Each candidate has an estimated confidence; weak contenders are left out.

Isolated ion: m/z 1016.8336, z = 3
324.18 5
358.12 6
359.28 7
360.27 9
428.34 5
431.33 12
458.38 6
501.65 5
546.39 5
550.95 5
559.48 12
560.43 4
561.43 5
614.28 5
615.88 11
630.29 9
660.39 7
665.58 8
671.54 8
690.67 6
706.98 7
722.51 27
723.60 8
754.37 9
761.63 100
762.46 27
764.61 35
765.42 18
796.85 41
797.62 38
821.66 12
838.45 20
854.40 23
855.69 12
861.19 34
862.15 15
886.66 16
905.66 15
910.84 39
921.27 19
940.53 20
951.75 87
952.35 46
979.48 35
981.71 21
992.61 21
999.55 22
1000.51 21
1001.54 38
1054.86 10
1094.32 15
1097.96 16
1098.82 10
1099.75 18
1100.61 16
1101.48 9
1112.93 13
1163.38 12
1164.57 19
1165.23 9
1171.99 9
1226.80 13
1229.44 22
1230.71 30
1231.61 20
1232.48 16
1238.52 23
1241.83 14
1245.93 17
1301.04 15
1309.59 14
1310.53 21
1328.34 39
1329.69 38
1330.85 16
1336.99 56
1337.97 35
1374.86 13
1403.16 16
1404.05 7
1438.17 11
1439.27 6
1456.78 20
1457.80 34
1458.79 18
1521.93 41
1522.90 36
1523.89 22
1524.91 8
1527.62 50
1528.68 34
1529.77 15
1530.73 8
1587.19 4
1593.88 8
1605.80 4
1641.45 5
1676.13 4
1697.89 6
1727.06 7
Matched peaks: 359.28 [y3 +LAR], 458.38 [y4 +V], 559.48 [y5 +T], 722.51 [y6 +Y], 821.66 [y7 +V], 979.48 [y9 +SA], 1238.52 [y11 +C[+57.0215]V], 1521.93 [y14 +PAD], 761.63 [y14(2+)], 796.85 [y15(2+) +A], 861.19 [y16(2+) +Q], 910.84 [y17(2+) +V], 1097.96 [y20(2+) +FVE], 1309.59 [y23(2+) +PYY], 854.40 [b6], 1001.54 [b7 +F], 1229.44 [b9 +VE], 1328.34 [b10 +V], 1456.78 [b11 +Q], 1527.62 [b12 +A], 1245.93 [b21(2+)], 1310.53 [b10-H2O], 560.43 [y5 13C], 723.60 [y6 13C], 1522.90 [y14 13C], 1528.68 [b12 13C]
Top candidate: [+57.0215]-LMEPYYFVEVQAPADC[+57.0215]VSAVYTVLAR - likely

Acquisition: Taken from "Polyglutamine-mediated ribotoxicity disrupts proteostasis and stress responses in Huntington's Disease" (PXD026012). Organisms in this study: Homo sapiens and Mus musculus. Sample conditions: method: CID, ion trap MS/MS peak list (MaxQuant). Peptides were produced with trypsin as the protease. Fragment masses are of low resolution, good to about 0.5 m/z.